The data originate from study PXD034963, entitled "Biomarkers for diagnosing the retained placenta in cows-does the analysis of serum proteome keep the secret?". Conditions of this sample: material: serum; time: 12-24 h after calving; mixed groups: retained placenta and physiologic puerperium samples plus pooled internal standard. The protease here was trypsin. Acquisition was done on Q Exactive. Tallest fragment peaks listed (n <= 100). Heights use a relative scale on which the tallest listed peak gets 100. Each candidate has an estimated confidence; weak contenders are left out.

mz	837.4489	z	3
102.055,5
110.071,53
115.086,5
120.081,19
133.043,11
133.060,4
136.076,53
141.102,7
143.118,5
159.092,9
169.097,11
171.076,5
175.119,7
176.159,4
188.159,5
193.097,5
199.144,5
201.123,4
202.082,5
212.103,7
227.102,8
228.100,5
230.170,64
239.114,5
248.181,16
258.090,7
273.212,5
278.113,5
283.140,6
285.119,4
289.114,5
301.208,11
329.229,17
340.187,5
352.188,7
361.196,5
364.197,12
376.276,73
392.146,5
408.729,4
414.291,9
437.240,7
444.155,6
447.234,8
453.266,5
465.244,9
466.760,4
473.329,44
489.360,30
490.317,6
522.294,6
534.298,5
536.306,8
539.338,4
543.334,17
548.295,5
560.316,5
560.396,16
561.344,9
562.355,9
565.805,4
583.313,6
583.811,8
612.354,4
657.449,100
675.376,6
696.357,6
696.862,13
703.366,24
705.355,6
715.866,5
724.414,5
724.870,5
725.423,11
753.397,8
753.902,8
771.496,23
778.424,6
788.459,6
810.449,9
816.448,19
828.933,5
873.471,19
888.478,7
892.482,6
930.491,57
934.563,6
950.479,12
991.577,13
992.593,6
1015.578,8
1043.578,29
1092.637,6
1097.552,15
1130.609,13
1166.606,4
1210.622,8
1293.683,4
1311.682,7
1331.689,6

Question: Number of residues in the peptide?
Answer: The peptide is 21 residues long.

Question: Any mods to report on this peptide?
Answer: Yes. Modification list: a TMT 6/10/11-plex tag on the N-terminus, carbamidomethylation on C4 and a TMT 6/10/11-plex tag on K21.

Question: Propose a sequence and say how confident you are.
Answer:
#1 [+229.1629]-ALEC[+57.0215]LGGISSGGSTGYNPALK[+229.1629]: high

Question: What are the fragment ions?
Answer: 376.276 [y1], 489.360 [y2], 560.396 [y3], 657.449 [y4], 329.229 [y4++], 771.496 [y5], 934.563 [y6], 991.577 [y7], 301.208 [b1], 414.291 [b2], 543.334 [b3], 703.366 [b4], 816.448 [b5], 873.471 [b6], 930.491 [b7], 1043.578 [b8], 1130.609 [b9], 1331.689 [b12], 273.212 [a1], 788.459 [a5], 1015.578 [a8], 141.102 [int PA-CO], 169.097 [int PA], 201.123 [int IS], 202.082 [int SGG], 212.103 [int NP], 278.113 [int YN], 283.140 [int NPA], 289.114 [int SSGG], 102.055 [imm E], 133.043 [imm C(cam)], 136.076 [imm Y], 230.170 [cleaved tag]

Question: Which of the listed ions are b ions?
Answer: b1, b2, b3, b4, b5, b6, b7, b8, b9 and b12.

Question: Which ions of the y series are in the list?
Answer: y1, y2, y3, y4, y5, y6 and y7.

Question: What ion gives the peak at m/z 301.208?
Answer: It is b1 at m/z 301.208: the first residue (A), charge 1+.